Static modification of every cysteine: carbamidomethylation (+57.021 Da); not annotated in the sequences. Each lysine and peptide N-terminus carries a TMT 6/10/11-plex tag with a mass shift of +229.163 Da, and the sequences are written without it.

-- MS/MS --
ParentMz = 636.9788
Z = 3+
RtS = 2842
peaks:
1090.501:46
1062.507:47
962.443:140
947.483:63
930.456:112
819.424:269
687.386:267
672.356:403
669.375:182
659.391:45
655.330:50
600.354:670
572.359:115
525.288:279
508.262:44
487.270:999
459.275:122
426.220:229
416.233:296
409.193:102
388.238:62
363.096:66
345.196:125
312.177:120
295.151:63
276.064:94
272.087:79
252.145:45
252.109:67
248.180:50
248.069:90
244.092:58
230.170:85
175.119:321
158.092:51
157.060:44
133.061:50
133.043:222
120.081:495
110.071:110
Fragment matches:
ion	m/z
immonium H	110.071
immonium F	120.081
immonium C(cam)	133.043
y1-NH3+	158.092
y1+	175.119
tag ion	230.170
internal DQ	244.092
internal SC	248.069
internal NH	252.109
internal CD	276.064
y2-NH3+	295.151
y2+	312.177
b1+	345.196
internal SCD	363.096
a2+	388.238
y3-NH3+	409.193
b2+	416.233
y3+	426.220
a3+	459.275
b3+	487.270
y4-NH3+	508.262
y4+	525.288
a4+	572.359
b4+	600.354
y5-NH3+	655.330
a5+	659.391
b5-H2O+	669.375
y5+	672.356
b5+	687.386
y6+	819.424
y7-NH3+	930.456
y7+	947.483
b7+	962.443
y8+	1062.507
b8+	1090.501
Proposed peptide: DAALSCDQFFVNHR
Probability: 0.99
PTMs: only the fixed ones
Monoisotopic mass: 1907.9151 Da
Precursor mass error: -0.3 ppm
Share of listed intensity explained: 96%
Bond coverage: 13 of 13
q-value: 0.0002
Observed mass: 1907.915 Da
Residues the ladder does not order: none

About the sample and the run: The protein sample was treated with trypsin for digestion.